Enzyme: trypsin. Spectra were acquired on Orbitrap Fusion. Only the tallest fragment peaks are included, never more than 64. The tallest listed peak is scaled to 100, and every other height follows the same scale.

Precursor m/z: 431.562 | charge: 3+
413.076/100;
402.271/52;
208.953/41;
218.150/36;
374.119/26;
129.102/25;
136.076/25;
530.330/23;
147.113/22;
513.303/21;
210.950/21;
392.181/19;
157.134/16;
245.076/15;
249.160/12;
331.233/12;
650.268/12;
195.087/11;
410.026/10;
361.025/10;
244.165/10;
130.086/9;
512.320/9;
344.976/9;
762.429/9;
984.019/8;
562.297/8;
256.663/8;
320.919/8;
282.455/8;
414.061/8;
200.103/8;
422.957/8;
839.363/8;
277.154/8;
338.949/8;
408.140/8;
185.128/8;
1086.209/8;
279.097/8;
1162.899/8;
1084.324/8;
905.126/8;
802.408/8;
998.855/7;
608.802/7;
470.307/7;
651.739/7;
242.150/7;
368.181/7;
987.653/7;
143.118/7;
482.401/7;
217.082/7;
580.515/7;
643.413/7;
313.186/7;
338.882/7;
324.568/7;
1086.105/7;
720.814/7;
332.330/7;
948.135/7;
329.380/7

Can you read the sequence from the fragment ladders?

The neutral mass calculated from the precursor m/z 431.562 and charge 3+ is 1291.664 Da.

y ladder as read from the C-terminus, with water plus a proton (19.018) as the base:
y1 147.113: +128.095 = K
y2 218.150: +71.037 = A
y3 331.233: +113.083 = L/I
y4 402.271: +71.038 = A
y5 530.330: +128.059 = Q
y6 643.413: +113.083 = L/I
From the final y ion to the full peptide (MH+): 649.26 = an unassigned stretch

Reading the b ions from the N-terminus, with a proton (1.007) as the start:
b2 277.154: +276.147 = a gap consistent with L/I + Y
b3 392.181: +115.027 = D
b5 650.268: +258.087 = tentatively E + E

Reading, N- to C-terminus: [276.147]D[258.087]LQALAK (unresolved stretches are given as masses). Leu and Ile weigh the same, so both are written L.

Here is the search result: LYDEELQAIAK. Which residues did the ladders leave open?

276.147: LY, 276.147 by calculation
258.087: EE, 258.085 by calculation
Peptide mass: 1291.666 Da (calculated).

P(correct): 0.99
What each peak is:
129.102	y(1)-H2O
130.086	y(1)-NH3
136.076	Imm-Y
147.113	y(1)
218.150	y(2)
249.160	a(2)
277.154	b(2)
313.186	int. LQA
331.233	y(3)
374.119	int. DEE
392.181	b(3)
402.271	y(4)
408.140	int. YDE
513.303	y(5)-NH3
530.330	y(5)
643.413	y(6)
650.268	b(5)